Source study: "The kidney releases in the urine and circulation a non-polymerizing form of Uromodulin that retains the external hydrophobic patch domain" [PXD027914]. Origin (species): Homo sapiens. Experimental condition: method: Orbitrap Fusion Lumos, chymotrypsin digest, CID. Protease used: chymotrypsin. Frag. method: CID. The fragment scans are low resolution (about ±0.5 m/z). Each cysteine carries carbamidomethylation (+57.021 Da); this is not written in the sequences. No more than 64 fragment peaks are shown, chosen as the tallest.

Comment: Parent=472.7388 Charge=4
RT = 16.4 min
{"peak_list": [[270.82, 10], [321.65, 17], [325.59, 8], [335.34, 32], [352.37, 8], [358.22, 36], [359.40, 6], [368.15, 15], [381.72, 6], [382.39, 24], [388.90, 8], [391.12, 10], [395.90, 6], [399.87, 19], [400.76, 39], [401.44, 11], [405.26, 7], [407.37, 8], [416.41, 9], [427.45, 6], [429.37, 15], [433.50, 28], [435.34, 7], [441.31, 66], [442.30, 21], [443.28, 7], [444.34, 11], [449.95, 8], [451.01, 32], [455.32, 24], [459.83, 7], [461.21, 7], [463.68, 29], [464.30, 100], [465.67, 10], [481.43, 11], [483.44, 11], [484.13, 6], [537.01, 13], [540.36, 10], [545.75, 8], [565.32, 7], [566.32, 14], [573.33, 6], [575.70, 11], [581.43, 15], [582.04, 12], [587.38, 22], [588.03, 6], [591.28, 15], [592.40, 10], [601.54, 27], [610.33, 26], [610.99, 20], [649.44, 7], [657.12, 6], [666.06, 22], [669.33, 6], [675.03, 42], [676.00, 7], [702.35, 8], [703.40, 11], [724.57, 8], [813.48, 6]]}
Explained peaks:
y4: 405.26
y6: 591.28
y8(2+): 388.90
y10(2+): 481.43
y11(2+): 545.75
y12(2+): 610.33
y13(2+): 675.03
y14(2+): 724.57
b3: 441.31
b4: 540.36
b4(2+): 270.82
b5: 669.33
b5(2+): 335.34
b6(2+): 399.87
b7(2+): 464.30
b11(2+): 649.44
y6-18: 573.33
y7-17: 702.35
b3 M+1: 442.30
Assignment: RFHVEEEGKGKDASGNK (very high, 99%)
Formula: C79H126N26O28
Mass error: +1.4 ppm
Share of listed intensity explained: 40%
Bonds covered: 8 of 16
Protein's organism: Homo sapiens